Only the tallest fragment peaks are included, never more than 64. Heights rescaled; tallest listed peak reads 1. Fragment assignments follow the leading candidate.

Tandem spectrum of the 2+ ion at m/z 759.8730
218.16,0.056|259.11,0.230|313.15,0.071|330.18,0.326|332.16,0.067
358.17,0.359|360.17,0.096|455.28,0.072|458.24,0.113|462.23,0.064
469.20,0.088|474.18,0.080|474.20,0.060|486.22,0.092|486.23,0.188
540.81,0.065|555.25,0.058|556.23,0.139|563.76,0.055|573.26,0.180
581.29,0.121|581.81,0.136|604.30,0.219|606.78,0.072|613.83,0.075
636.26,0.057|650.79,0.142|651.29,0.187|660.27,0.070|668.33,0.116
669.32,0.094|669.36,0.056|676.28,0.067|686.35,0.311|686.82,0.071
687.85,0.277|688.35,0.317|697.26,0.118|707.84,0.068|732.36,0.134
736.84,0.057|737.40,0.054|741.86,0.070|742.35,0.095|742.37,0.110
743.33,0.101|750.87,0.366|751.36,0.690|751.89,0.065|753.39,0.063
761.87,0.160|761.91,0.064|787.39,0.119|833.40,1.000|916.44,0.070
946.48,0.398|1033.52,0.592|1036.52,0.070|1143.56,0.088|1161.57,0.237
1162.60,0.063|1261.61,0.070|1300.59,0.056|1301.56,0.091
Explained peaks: 259.11: b3+, 330.18: a4+, 358.17: b4+, 458.24: a5+, 469.20: b5-NH3+, 486.23: b5+, 555.25: b6-H2O+, 556.23: b6-NH3+, 573.26: b6+, 581.29: y11++, 604.30: y6+, 668.33: b7-H2O+, 669.32: b7-NH3+, 686.35: b7+, 687.85: y13++, 688.35: y13++ 13C, 732.36: y7+, 750.87: precursor-H2O++, 751.36: precursor-NH3++, 787.39: b8+, 833.40: y8+, 946.48: y9+, 1033.52: y10+, 1143.56: y11-H2O+, 1161.57: y11+
First choice: GSNVQSLTQDDGVAK
Probability correct: 0.99
Modified residues: none
Chemical formula: C61H103N19O26
Calculated monoisotopic mass: 1517.7322 Da
Precursor error: -0.5 ppm
Bond coverage: 8 of 14
Protein's organism: Bos taurus
Measured neutral mass: 1517.731 Da
Cleavage: one end was not made by the enzyme
Residues whose order the peaks leave open: G1-S2, D10-K15

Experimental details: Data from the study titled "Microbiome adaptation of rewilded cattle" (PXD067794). The sample derives from Bos taurus. Conditions of this sample: material: feces; setting: rewilded free-ranging herd, forest and coastal foraging; extract: microbial cell protein, in-gel tryptic digest. Protein digestion was performed with trypsin. Tandem mass spectra were obtained on timsTOF Pro.